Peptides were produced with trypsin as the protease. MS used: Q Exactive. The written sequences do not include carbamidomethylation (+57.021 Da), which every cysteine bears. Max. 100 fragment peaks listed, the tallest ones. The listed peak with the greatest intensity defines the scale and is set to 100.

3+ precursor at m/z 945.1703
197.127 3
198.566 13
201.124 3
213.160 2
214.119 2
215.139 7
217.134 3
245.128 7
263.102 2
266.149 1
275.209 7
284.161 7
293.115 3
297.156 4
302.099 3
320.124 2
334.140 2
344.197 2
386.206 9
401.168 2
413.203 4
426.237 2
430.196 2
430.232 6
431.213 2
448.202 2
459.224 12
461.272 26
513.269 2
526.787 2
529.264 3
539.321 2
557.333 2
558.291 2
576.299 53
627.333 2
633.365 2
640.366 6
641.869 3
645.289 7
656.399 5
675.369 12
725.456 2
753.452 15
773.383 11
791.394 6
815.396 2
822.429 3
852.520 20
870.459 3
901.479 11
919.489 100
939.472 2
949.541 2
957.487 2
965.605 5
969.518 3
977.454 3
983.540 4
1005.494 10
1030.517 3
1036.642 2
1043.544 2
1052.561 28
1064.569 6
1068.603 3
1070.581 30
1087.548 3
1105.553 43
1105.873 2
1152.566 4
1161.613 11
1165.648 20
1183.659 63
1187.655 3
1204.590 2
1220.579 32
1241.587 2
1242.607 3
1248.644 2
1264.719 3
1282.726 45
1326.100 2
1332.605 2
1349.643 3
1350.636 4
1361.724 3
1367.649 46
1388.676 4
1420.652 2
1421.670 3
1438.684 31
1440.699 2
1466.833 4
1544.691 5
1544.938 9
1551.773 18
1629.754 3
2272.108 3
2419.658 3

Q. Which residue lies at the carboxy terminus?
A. K = lysine.

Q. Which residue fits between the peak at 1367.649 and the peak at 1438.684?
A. The distance between the peaks is 71.035, which fits the residue mass of alanine (A), 71.037.

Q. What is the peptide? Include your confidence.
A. {"ITSEPVKDLSLVLAFDGEPFVN[Deamidated]GEKK": "probable, 95%"}

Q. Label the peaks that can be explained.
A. 197.13 = b2-H2O+ | 201.12 = int(LS) | 213.16 = int(LV) | 215.14 = b2+ | 217.13 = int(PF-CO) | 245.13 = int(PF) | 263.10 = int(FD) | 275.21 = y2+ | 284.16 = b3-H2O+ | 302.10 = int(DGE) | 320.12 = int(FDG) | 334.14 = int(AFD) | 344.20 = int(PFV) | 401.17 = int(VN[Deamidated]GE) | 413.20 = b4-H2O+ | 430.20 = int(N[Deamidated]GEK) | 431.21 = b4+ | 459.22 = int(PFVN[Deamidated]) | 461.27 = y4+ | 526.79 = b10-H2O++ | 558.29 = y5-H2O+ | 576.30 = y5+ | 627.33 = b6+ | 640.37 = int(PVKDLS) | 641.87 = b12++ | 645.29 = int(PFVN[Deamidated]GE) | 675.37 = y6+ | 822.43 = y7+ | 870.46 = b8+ | 901.48 = y8-H2O+ | 919.49 = y8+ | 983.54 = b9+ | 1030.52 = y9-H2O+ | 1052.56 = b10-H2O+ | 1070.58 = b10+ | 1087.55 = y10-H2O+ | 1105.55 = y10+ | 1165.65 = b11-H2O+ | 1183.66 = b11+ | 1220.58 = y11+ | 1264.72 = b12-H2O+ | 1282.73 = b12+ | 1349.64 = y12-H2O+ | 1350.64 = y12-H2O+ iso1 | 1367.65 = y12+ | 1421.67 = y13-NH3+ | 1438.68 = y13+ | 1551.77 = y14+

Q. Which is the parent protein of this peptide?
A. Major surface protein (FUT82_13720, A0AAE6IVI7, Treponema phagedenis), residues 385 to 410; the same sequence is also encoded elsewhere (other genes: 1).

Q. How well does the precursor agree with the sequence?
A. Theoretical m/z 945.1672; mass error +3.3 ppm.

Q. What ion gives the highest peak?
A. Peak at m/z 919.489, assigned y8+: the last 8 residues (PFVNGEKK), charge 1+.